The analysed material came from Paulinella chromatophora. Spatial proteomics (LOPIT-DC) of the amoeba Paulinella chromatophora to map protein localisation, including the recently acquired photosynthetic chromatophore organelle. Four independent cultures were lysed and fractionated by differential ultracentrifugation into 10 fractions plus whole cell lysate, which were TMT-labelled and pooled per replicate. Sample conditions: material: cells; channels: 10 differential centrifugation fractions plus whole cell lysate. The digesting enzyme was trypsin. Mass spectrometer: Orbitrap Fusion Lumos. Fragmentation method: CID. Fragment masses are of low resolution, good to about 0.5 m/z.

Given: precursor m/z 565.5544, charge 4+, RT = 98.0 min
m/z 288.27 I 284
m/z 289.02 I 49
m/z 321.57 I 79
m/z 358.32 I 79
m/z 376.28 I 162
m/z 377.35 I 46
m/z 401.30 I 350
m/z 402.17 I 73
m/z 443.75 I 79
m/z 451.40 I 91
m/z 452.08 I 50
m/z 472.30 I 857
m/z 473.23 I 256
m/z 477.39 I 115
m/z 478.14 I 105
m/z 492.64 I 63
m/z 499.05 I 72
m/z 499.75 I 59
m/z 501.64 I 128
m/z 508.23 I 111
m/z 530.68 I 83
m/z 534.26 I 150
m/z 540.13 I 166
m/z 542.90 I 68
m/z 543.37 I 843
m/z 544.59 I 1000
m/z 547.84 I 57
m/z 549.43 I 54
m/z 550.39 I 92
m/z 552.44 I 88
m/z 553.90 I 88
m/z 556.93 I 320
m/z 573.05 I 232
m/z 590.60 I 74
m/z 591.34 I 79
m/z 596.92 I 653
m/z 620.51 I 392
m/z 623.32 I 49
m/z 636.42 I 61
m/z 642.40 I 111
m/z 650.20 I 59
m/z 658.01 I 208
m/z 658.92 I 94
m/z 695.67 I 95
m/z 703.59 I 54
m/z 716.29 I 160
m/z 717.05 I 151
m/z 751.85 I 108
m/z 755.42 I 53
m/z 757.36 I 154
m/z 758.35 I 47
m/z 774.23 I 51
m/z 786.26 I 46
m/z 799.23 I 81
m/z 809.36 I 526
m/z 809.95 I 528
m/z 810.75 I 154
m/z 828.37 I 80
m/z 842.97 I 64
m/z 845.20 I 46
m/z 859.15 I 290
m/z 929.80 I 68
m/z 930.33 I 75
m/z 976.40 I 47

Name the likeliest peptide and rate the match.
NK[TMT6plex]ENWLNSSEADVAALIR, 99%

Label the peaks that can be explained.
472.30 = y_4+ or b_2+; 543.37 = y_5+; 809.36 = b_12++; 401.30 = y_3+; 859.15 = b_13++; 288.27 = y_2+; 716.29 = b_10++; 757.36 = y_7+; 642.40 = y_6+; 508.23 = b_6++; 751.85 = b_11++; 451.40 = b_5++; 358.32 = b_4++; 402.17 = y_3+ isotope; 623.32 = y_12++; 758.35 = y_7+ isotope

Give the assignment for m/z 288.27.
m/z 288.27 is labelled y_2+, which refers to the last 2 residues (IR), charge 1+.

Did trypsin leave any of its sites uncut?
Missed sites: 1, after K2.